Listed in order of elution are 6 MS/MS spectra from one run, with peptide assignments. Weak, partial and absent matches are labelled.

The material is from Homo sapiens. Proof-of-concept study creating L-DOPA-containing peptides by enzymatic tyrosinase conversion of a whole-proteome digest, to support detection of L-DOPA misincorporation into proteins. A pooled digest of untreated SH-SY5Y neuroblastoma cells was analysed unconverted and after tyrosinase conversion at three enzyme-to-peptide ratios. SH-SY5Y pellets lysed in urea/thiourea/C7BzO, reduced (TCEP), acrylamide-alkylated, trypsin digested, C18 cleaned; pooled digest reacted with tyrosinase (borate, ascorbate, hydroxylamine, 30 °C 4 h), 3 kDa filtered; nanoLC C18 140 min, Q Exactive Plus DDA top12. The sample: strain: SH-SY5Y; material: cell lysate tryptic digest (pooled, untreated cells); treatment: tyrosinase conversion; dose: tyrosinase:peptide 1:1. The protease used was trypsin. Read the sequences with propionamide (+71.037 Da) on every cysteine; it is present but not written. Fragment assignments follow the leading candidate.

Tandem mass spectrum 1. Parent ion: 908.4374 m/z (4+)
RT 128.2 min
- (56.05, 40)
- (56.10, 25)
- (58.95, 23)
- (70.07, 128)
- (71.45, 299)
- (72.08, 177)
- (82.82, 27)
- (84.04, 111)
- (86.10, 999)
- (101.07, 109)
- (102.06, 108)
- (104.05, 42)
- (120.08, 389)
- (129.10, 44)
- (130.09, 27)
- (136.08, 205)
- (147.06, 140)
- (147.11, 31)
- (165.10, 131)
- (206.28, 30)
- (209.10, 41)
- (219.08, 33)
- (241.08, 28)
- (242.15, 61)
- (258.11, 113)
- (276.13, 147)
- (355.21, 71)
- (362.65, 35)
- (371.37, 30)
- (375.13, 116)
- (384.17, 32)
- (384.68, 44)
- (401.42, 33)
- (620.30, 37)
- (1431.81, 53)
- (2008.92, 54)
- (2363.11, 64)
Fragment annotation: 72.08 V immonium | 84.04 E-18 immonium | 86.10 L/I immonium | 101.07 Q immonium | 102.06 E immonium | 104.05 M immonium | 120.08 F immonium | 129.10 y1-18 | 130.09 y1-17 | 136.08 Y immonium | 147.11 y1 | 209.10 int(HA) | 219.08 int(M(ox)A) | 242.15 int(LQ) | 258.11 int(QE) | 276.13 b2 | 355.21 y3 | 375.13 int(EAC) | 620.30 b6
Candidate: FQSSAVM(ox)ALQEACEAYLVGLFEDTNLCAIHAK 0.60; or anything else 0.40

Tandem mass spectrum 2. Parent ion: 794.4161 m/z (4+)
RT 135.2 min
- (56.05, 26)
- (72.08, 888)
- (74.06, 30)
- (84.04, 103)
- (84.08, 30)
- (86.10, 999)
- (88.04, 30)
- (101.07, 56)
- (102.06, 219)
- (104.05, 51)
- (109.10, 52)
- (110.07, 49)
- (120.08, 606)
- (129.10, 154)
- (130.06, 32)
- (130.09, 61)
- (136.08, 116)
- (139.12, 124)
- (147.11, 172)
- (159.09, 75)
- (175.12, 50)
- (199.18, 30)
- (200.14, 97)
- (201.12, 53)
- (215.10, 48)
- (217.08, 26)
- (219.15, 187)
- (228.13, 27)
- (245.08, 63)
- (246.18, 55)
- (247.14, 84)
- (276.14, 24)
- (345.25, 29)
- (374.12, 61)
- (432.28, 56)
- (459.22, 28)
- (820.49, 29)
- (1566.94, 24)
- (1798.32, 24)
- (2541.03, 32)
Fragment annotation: 72.08 V immonium | 74.06 y1^2 | 84.04 E-18 immonium | 84.08 K-17 immonium | 86.10 L/I immonium | 88.04 D immonium | 101.07 Q immonium | 102.06 E immonium | 110.07 H immonium | 120.08 F immonium | 129.10 y1-18 | 130.09 y1-17 | 136.08 Y immonium | 147.11 y1 | 201.12 int(VT) | 215.10 int(VD) | 217.08 int(DE-28) | 219.15 a2 | 245.08 int(DE) | 246.18 y2 | 247.14 b2 | 276.14 int(FQ) | 345.25 y3 | 374.12 int(DEE) | 432.28 y4 | 820.49 y7
Candidate: VFTGIVTSLHDYFGVVDEEVFFQLSVVK 0.60; or anything else 0.40

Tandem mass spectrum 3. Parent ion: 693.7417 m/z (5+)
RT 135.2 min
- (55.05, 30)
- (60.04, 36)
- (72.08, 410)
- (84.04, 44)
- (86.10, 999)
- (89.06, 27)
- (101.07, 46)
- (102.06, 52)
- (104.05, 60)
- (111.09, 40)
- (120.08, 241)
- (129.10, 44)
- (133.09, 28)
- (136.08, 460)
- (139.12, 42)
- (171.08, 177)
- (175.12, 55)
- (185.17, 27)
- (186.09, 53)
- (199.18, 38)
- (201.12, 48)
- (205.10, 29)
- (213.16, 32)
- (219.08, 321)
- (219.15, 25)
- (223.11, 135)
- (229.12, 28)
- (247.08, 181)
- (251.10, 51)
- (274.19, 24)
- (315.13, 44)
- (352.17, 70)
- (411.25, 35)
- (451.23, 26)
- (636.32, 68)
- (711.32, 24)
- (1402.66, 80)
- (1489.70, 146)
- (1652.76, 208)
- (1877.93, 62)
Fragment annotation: 60.04 S immonium | 72.08 V immonium | 84.04 E-18 immonium | 86.10 L/I immonium | 101.07 Q immonium | 102.06 E immonium | 104.05 M immonium | 120.08 F immonium | 136.08 Y immonium | 175.12 y1 | 185.17 int(VL-28) | 186.09 int(GQ) | 201.12 int(LS) | 205.10 int(GF) | 213.16 int(VL) | 219.08 a2 | 223.11 int(SY-28) | 229.12 int(EV) | 247.08 b2 | 251.10 int(SY) | 274.19 y2 | 315.13 int(GQE) | 352.17 int(GFF) | 411.25 y3 | 451.23 int(GFFV) | 636.32 y10^2 | 711.32 b6 | 1402.66 y11 | 1489.70 y12 | 1652.76 y13
Candidate: DMLGFFVLSYGQEVLIYSMSQEEHLHHVR 0.90
PTMs: none | Chemical formula: C157H234N40O45S2 | Backbone bonds with an ion: 9 of 28

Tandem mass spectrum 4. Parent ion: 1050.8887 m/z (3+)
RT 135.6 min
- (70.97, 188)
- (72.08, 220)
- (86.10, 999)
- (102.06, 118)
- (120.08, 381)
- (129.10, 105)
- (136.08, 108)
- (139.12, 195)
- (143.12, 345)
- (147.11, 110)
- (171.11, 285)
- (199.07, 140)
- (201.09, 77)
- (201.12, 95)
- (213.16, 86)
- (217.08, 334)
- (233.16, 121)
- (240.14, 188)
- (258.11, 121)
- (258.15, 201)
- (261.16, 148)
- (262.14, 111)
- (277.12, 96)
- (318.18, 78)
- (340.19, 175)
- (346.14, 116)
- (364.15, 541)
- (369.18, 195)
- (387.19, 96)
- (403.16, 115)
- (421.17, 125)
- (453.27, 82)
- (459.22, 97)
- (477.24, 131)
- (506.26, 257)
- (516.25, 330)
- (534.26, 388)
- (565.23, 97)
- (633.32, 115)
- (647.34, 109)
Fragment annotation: 72.08 V immonium | 86.10 L/I immonium | 102.06 E immonium | 120.08 F immonium | 129.10 y1-18 | 143.12 a2 | 147.11 y1 | 171.11 b2 | 199.07 int(SE-18) | 201.09 int(AE) | 201.12 int(IS) | 213.16 int(IV) | 217.08 int(SE) | 233.16 int(FI-28) | 240.14 b3-18 | 258.11 int(AAD) | 258.15 b3 | 261.16 int(FI) | 262.14 y2 | 277.12 int(EF) | 340.19 int(EPL) | 346.14 int(SEF-18) | 364.15 int(SEF) | 369.18 b4-18 | 387.19 b4 | 453.27 int(PLEI) | 477.24 int(ISEF) | 506.26 a5 | 516.25 b5-18 | 534.26 b5 | 565.23 y4 | 647.34 b6
Candidate: GISEFIVMAADAEPLEIILHLPLLCEDK 0.90
PTMs: only the fixed ones | Chemical formula: C143H232N32O43S2 | Backbone bonds with an ion: 8 of 27

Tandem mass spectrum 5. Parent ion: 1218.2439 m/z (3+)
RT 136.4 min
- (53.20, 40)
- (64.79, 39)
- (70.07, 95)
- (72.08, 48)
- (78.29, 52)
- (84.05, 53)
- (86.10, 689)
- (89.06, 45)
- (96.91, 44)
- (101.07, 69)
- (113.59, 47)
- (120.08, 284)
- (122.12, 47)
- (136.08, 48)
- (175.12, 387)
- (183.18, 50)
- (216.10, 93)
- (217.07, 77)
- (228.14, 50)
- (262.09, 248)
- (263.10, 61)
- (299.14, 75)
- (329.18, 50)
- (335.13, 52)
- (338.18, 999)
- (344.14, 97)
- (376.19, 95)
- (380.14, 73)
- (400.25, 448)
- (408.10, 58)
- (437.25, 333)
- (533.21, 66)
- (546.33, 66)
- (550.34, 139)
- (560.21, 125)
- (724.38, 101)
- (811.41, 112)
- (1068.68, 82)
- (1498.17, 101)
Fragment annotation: 70.07 P immonium | 72.08 V immonium | 84.05 Q-17 immonium | 86.10 L/I immonium | 101.07 Q immonium | 120.08 F immonium | 136.08 Y immonium | 175.12 y1 | 216.10 int(SQ) | 262.09 b2 | 263.10 int(FD) | 338.18 y2 | 344.14 int(IDD) | 376.19 int(LFD) | 380.14 int(TYD) | 437.25 y3 | 550.34 y4 | 560.21 b5 | 724.38 y5 | 811.41 y6
Candidate: M(ox)NPNSPSITYDISQLFDFIDDLADLSCLVYR 0.90
PTMs: oxidation on M1 | Chemical formula: C162H246N38O54S2 | Backbone bonds with an ion: 8 of 30

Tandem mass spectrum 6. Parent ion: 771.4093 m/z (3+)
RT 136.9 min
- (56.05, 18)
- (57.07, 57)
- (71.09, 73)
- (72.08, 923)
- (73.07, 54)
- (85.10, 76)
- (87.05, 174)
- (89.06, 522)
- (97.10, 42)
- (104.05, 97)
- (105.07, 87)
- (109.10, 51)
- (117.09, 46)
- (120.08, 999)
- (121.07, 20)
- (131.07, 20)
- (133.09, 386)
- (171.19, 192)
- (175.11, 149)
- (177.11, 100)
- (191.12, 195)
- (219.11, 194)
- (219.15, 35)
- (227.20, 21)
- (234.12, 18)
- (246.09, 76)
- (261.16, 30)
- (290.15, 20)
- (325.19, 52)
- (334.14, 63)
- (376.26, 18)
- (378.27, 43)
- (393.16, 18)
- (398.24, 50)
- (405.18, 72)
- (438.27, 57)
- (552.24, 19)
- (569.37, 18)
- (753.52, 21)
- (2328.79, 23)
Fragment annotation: 72.08 V immonium | 104.05 M immonium | 120.08 F immonium | 175.11 y2 | 191.12 a2 | 219.11 b2 | 246.09 int(MN) | 261.16 int(FL) | 290.15 b3 | 334.14 int(FAD) | 393.16 int(MNF) | 405.18 b4 | 552.24 b5
Candidate: AFADFLFASTILHLVVMNFVG 0.90
PTMs: none | Chemical formula: C112H166N24O27S | Backbone bonds with an ion: 5 of 20